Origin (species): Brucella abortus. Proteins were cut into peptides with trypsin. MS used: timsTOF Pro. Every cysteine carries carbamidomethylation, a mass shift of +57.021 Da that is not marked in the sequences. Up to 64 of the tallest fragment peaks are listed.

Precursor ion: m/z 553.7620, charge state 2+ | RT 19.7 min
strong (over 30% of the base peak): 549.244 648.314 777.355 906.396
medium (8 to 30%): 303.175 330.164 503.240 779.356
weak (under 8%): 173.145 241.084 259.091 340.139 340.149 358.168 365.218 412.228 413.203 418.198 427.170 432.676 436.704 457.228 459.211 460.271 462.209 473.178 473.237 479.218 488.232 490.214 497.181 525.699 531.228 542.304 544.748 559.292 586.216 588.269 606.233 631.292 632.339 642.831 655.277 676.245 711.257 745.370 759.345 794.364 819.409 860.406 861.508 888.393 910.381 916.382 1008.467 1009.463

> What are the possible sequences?
1) TVEEVMDGAR (near certain, 99%)

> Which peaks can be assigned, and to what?
303.18 [y3 +GAR]; 418.20 [y4 +D]; 549.24 [y5 +M]; 648.31 [y6 +V]; 777.36 [y7 +E]; 906.40 [y8 +E]; 503.24 [y9++ +V]; 330.16 [b3 +TVE]; 459.21 [b4 +E]; 531.23 [y5-H2O]; 631.29 [y6-NH3]; 759.35 [y7-H2O]; 888.39 [y8-H2O]; 544.75 [parent-H2O++]; 259.09 [int EE]; 457.23 [int VEEV]

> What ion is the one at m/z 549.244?
m/z 549.244 = y5; the last 5 residues (MDGAR), charge 1+.

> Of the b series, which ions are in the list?
b3 and b4.

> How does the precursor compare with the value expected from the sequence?
The error is +1.9 ppm relative to the theoretical m/z of 553.7610.

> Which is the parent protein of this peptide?
Urease subunit gamma 2 (ureA2, Q57CF0), residues 52 to 61.